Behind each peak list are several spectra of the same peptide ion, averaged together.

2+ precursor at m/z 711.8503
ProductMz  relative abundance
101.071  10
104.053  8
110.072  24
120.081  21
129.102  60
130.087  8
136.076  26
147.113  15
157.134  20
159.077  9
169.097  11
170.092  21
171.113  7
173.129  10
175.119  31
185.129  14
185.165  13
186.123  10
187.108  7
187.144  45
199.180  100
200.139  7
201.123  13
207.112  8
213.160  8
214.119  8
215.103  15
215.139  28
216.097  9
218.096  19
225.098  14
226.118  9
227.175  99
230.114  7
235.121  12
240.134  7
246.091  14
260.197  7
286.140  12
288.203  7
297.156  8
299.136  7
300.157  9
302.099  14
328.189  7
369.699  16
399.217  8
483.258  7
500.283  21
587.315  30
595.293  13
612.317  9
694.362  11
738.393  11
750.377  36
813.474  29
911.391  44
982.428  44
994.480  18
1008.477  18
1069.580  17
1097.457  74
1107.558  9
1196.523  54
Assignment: LLVDAC[+58.0055]YSPVER, almost certain, 99%
Mods: carboxymethylation on C6
Elemental formula: C62H99N15O21S
Calculated monoisotopic mass: 1421.6861 Da
Matched intensity: 49%
Bond coverage: 8 of 11
Protein: DNA-directed RNA polymerase subunit alpha (rpoA, P0A7Z4)
Residues: 171-182
Taxon: Escherichia coli
Residues whose order the peaks leave open: P9-E11
Ion assignments: {"Y immonium": 136.08, "y1": 175.12, "internal-LV-CO": 185.17, "internal-VD-CO": 187.11, "a2": 199.18, "internal-LV": 213.16, "internal-VD": 215.10, "b2": 227.18, "internal-VDA": 286.14, "internal-LVD": 328.19, "y4-NH3": 483.26, "y4": 500.28, "y5": 587.32, "y6": 750.38, "y7": 911.39, "y8": 982.43, "y9": 1097.46, "y10": 1196.52}

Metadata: Organism of origin: Escherichia coli. Precursors were fragmented using HCD.